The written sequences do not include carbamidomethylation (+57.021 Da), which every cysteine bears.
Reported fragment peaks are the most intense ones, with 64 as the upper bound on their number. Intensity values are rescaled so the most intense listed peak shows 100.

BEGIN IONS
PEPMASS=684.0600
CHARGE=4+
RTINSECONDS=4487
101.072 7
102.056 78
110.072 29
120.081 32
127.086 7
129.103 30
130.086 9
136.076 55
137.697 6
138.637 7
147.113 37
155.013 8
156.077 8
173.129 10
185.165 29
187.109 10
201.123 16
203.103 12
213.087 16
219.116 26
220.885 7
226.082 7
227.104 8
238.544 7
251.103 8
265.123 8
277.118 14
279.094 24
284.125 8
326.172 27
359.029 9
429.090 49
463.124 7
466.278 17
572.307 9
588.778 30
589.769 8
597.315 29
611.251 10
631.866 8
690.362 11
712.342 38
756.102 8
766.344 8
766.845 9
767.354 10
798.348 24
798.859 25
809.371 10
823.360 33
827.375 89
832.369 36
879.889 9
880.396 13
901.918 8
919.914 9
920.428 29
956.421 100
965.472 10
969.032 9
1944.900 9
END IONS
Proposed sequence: ETIVHQHEYGPEENLEDDMYRK via the M+1 peak 70%; ETIVHQ[Deamidated]HEYGPEENLEDDMYRK 15%; other 15%
Either deamidation, or the instrument picked a heavier isotope.
From protein: DNA repair protein complementing XP-A cells (XPA, P23025)
Species: Homo sapiens
Neutral mass: 2732.211 Da (M+1 peak)
Peak annotations, assuming the first: imm. Q at 101.072, a1 at 102.056, imm. H at 110.072, y1-H2O at 129.103, y1-NH3 at 130.086, imm. Y at 136.076, y1 at 147.113, a2 at 203.103, b2-H2O at 213.087, int PE at 227.104, int GPE at 284.125, b3-H2O at 326.172, y3 at 466.278, b10-H2O^2 at 588.778, y4 at 597.315, b6-H2O at 690.362, y5 at 712.342, b13-H2O^2 at 766.344, b13-NH3^2 at 766.845, y13^2 at 798.348, y6-H2O at 809.371, b14-H2O^2 at 823.360, y6 at 827.375, b14^2 at 832.369, y14^2 at 879.889, b15-NH3^2 at 880.396, y7 at 956.421

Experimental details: The biological source of the sample is Homo sapiens. The digest was prepared with trypsin. How were the ions fragmented? By HCD.